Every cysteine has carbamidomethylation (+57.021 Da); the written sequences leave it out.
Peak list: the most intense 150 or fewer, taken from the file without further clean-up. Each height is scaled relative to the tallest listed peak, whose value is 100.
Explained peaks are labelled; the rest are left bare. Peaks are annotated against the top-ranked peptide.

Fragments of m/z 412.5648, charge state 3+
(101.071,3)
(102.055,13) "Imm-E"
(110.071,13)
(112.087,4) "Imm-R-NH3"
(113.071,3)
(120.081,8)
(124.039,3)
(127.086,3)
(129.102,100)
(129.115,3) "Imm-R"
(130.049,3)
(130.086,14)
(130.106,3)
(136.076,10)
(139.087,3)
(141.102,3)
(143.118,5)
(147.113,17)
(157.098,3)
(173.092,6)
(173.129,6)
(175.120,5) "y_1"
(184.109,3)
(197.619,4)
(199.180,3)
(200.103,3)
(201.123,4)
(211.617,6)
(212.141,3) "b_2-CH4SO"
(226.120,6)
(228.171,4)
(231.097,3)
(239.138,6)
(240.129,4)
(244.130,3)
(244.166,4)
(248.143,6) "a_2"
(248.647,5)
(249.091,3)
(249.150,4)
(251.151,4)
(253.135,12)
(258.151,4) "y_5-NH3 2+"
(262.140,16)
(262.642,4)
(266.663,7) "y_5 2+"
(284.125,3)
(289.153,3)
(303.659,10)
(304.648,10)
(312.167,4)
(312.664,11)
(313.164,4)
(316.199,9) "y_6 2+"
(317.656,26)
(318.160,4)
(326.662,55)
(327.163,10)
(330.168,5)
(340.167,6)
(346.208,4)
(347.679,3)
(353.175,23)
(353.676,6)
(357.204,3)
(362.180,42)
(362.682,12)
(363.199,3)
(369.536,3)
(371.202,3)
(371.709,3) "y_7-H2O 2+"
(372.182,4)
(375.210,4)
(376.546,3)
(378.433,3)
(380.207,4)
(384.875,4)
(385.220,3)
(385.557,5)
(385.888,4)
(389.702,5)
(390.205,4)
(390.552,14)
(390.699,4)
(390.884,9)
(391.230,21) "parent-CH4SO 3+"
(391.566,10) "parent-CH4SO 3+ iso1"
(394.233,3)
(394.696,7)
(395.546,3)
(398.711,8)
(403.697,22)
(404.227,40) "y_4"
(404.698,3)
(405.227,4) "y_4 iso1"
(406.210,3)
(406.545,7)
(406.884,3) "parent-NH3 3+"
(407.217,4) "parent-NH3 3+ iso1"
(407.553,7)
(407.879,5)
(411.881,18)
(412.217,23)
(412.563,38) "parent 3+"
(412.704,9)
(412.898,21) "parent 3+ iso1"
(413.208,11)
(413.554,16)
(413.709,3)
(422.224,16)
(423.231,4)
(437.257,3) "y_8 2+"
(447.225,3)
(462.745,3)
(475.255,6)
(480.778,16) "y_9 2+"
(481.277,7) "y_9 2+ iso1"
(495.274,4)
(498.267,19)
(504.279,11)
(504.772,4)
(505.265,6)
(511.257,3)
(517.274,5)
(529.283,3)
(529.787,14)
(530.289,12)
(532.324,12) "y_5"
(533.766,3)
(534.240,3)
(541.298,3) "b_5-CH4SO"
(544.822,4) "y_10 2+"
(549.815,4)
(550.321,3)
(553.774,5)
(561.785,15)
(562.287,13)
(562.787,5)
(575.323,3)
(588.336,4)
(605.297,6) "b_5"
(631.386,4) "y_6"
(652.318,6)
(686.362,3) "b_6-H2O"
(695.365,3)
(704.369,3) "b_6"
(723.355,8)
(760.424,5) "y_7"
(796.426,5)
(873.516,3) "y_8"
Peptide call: M(ox)KSIEVKGTAR (confidence 0.90)
Chemical formula: C51H94N16O17S
Error: +1.8 ppm
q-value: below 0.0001
Order not fixed by the main ion series: G8-A10
Probable co-eluting peptide: DKAQAHIEAGAK (3+, m/z 413.55): y_1 147.113, b_2 244.130, y_4 346.208, y_5 475.255, y_6 588.336, y_8 796.426

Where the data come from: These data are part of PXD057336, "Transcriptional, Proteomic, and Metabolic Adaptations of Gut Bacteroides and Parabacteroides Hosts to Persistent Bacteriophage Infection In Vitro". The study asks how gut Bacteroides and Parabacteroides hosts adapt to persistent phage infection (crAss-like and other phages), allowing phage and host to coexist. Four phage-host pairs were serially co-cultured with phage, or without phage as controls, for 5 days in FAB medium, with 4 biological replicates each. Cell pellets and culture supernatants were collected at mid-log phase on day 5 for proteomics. The protease used was trypsin. Measured on Orbitrap Exploris 480 (HCD).